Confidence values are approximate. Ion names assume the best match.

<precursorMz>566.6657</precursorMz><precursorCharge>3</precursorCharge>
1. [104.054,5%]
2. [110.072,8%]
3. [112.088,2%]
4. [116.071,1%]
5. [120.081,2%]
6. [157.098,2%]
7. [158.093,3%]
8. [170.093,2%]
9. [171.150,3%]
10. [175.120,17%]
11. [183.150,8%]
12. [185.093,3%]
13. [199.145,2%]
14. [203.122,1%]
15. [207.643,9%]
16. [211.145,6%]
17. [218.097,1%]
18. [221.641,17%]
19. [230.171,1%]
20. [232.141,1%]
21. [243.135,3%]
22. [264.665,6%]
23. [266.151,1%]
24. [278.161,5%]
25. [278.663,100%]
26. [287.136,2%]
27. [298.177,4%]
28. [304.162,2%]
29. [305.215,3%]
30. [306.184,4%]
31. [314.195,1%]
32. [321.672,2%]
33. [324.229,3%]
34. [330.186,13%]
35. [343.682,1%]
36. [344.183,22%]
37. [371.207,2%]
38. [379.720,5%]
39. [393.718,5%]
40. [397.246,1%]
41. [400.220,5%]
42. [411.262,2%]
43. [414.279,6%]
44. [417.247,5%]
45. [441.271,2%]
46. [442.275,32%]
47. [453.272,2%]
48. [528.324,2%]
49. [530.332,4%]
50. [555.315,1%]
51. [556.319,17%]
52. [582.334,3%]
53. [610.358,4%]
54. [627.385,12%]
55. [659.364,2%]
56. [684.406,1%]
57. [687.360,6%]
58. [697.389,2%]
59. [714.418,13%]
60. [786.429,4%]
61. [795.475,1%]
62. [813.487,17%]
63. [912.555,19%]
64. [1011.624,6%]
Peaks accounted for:
175.120: y1
304.162: y2
417.247: y3
530.332: y4
627.385: y5
314.195: y5²⁺
714.418: y6
813.487: y7
912.555: y8
1011.624: y9
442.275: b1
221.641: b1²⁺
556.319: b2
278.663: b2²⁺
687.360: b3
344.183: b3²⁺
786.429: b4
393.718: b4²⁺
158.093: y1-NH3
287.136: y2-NH3
400.220: y3-NH3
610.358: y5-NH3
697.389: y6-NH3
795.475: y7-H2O
414.279: a1
528.324: a2
659.364: a3
157.098: internal SP-CO
171.150: internal VV-CO
183.150: internal PI-CO
185.093: internal SP
199.145: internal VV
211.145: internal PI
243.135: internal LE
298.177: internal SPI
324.229: internal PIL
330.186: internal MVV
397.246: internal VSPI
411.262: internal SPIL
453.272: internal PILE
104.054: M immonium
110.072: H immonium
112.088: R-NH3 immonium
305.215: cleaved tag
Call: (+304.21)-HNMVVVSPILER
Estimated probability: 99%
Other contenders: none in contention
Modified residues: a TMTpro tag on the N-terminus
Theoretical neutral mass: 1696.9619 Da
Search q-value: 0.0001
Residues the ladder does not order: none

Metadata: Sampled organism(s): Mus musculus. Conditions of this sample: run type: fraction series; material: liver; fraction: 48. Digestion of the proteins employed trypsin. How were the spectra acquired? On Orbitrap Exploris 480, using HCD.